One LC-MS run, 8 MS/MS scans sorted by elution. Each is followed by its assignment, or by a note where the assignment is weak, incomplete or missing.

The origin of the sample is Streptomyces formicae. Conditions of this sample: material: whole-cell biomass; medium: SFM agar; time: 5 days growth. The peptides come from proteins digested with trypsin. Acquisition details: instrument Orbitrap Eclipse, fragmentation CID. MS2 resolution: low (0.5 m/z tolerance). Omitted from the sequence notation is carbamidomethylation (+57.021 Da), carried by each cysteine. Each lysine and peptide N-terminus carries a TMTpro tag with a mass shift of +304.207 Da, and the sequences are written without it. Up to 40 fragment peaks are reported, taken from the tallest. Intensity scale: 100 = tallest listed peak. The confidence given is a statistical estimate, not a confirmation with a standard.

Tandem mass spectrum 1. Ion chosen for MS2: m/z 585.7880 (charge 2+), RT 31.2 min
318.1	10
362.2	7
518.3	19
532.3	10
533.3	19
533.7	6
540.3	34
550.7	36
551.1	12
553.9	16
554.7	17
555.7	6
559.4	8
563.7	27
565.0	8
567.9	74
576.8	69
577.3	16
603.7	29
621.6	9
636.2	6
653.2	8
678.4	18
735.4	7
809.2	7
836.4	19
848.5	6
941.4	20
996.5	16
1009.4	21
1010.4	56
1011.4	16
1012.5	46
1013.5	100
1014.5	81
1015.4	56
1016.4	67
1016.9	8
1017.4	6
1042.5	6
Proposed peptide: GGVCGTCR - 99%
Fragment ions: 318.1 -> y2-NH3 or y5-H2O 2+ | 362.2 -> b1 | 518.3 -> b3 | 576.8 -> p-H2O 2+ | 636.2 -> y5-NH3 | 653.2 -> y5 | 678.4 -> b4 | 809.2 -> y7 | 836.4 -> b6 | 996.5 -> b7

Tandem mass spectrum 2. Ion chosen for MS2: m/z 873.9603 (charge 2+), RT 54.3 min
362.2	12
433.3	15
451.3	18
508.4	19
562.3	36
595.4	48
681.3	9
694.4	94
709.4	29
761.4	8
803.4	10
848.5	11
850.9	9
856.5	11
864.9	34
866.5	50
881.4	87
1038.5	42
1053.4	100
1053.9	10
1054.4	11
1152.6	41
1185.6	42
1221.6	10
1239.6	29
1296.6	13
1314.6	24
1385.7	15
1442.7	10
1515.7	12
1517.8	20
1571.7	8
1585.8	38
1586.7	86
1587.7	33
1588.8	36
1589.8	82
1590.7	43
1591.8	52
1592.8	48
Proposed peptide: GAEFGDGDVSGK - 99%
Fragment ions: 362.2 -> b1 | 433.3 -> b2 | 451.3 -> y1 | 508.4 -> y2 | 562.3 -> b3 | 595.4 -> y3 | 681.3 -> a4 | 694.4 -> y4 | 709.4 -> b4 | 848.5 -> y6-H2O | 864.9 -> p-H2O 2+ | 866.5 -> y6 | 881.4 -> b6 | 1038.5 -> y8 | 1053.4 -> b8 | 1152.6 -> b9 | 1185.6 -> y9 | 1221.6 -> b10-H2O | 1239.6 -> b10 | 1296.6 -> b11 | 1314.6 -> y10 | 1385.7 -> y11

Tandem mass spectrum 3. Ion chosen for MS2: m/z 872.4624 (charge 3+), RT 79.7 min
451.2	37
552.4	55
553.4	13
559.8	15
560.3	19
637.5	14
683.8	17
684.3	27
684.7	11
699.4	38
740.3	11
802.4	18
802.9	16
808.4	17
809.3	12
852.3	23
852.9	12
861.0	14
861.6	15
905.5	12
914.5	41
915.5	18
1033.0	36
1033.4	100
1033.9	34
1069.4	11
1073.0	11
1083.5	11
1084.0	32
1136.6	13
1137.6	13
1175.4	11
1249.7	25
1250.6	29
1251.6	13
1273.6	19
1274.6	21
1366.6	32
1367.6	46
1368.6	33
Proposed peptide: QFLDIGTGLPTVDNTHEVAQR - 60%
Fragment ions: 552.4 -> a2 | 684.3 -> y12 2+ | 740.3 -> y13 2+ | 808.4 -> b4 | 1069.4 -> y9 | 1136.6 -> b8 | 1249.7 -> b9 | 1366.6 -> y12

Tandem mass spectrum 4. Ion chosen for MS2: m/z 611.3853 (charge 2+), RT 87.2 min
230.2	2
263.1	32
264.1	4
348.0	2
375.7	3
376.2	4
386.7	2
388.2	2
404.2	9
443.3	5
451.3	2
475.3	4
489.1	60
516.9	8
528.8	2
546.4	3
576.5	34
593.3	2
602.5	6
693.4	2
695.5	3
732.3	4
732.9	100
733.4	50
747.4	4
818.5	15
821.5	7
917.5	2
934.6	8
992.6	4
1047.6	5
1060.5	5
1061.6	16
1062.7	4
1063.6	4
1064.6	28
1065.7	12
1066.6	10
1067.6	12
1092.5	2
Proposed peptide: VAAFGALLR - 90%
Fragment ions: 376.2 -> a1 | 404.2 -> b1 | 475.3 -> b2 | 546.4 -> b3 | 602.5 -> p-H2O 2+ | 693.4 -> b4 | 732.3 -> b5-H2O | 747.4 -> y7 | 818.5 -> y8 | 821.5 -> b6 | 934.6 -> b7 | 1047.6 -> b8

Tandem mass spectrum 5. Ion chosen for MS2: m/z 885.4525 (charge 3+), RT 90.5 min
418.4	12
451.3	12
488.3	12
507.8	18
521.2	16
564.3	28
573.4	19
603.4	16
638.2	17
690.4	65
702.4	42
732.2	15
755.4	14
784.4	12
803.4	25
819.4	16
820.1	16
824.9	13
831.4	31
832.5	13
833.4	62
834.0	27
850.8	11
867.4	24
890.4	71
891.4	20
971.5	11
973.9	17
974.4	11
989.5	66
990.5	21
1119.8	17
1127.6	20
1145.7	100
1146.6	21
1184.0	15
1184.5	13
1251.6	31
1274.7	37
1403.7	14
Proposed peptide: IADQVNSIEEDFVSLSDAELR - 99%
Fragment ions: 418.4 -> b1 | 488.3 -> y4 | 573.4 -> b8 2+ | 603.4 -> y5 | 690.4 -> y6 | 702.4 -> b10 2+ | 755.4 -> y13 2+ | 803.4 -> y7 | 831.4 -> b5 | 832.5 -> b5 isotope | 833.4 -> b12 2+ | 890.4 -> y8 | 891.4 -> y8 isotope | 971.5 -> y9-H2O | 989.5 -> y9 | 990.5 -> y9 isotope | 1119.8 -> b18 2+ | 1127.6 -> b8-H2O | 1145.7 -> b8 | 1146.6 -> b8 isotope | 1184.0 -> b19 2+ | 1251.6 -> y11 | 1274.7 -> b9 | 1403.7 -> b10

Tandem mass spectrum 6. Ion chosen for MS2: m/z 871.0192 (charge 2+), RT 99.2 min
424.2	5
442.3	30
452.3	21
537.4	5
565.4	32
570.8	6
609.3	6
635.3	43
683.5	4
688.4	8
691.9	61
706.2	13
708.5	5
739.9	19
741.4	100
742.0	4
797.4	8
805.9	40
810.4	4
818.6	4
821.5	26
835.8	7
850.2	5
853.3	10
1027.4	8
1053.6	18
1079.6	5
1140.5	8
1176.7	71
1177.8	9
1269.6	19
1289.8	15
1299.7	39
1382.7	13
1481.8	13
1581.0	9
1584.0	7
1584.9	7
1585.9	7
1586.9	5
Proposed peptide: FLPPVAALADGPIR - 90%
Fragment ions: 442.3 -> y4 | 452.3 -> b1 | 537.4 -> a2 | 565.4 -> b2 | 741.4 -> y7 | 1079.6 -> y11 | 1176.7 -> y12 | 1177.8 -> y12 isotope | 1289.8 -> y13 | 1299.7 -> b10

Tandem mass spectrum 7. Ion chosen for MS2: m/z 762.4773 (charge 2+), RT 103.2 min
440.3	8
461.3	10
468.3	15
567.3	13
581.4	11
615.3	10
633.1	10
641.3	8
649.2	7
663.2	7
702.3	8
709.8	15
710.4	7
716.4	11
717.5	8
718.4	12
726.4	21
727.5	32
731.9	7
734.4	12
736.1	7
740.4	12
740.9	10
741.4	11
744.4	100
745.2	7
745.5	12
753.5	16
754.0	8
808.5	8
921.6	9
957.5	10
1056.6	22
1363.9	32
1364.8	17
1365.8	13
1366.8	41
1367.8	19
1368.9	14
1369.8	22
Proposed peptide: YVQLLLTITR - 90%
Fragment ions: 440.3 -> a1 | 468.3 -> b1 | 567.3 -> b2 | 716.4 -> y6 | 753.5 -> p-H2O 2+ | 808.5 -> b4 | 921.6 -> b5 | 957.5 -> y8 | 1056.6 -> y9

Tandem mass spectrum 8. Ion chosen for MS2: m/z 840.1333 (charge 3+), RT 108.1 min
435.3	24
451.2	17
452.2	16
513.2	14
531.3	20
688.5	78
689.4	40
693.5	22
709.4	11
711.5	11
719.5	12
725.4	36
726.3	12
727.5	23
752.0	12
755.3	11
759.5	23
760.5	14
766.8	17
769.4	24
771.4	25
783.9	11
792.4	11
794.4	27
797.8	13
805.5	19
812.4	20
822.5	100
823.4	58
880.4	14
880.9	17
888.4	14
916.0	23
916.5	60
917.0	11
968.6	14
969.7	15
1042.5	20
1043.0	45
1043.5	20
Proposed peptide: APAVLLVGFEAEEEAPGVFLR - 90%
Fragment ions: 435.3 -> y3 | 688.5 -> y6 | 689.4 -> y6 isotope | 759.5 -> y7 | 760.5 -> y7 isotope | 880.4 -> b14 2+ | 888.4 -> y8 | 916.5 -> b15 2+ | 968.6 -> b7 | 1043.0 -> b18 2+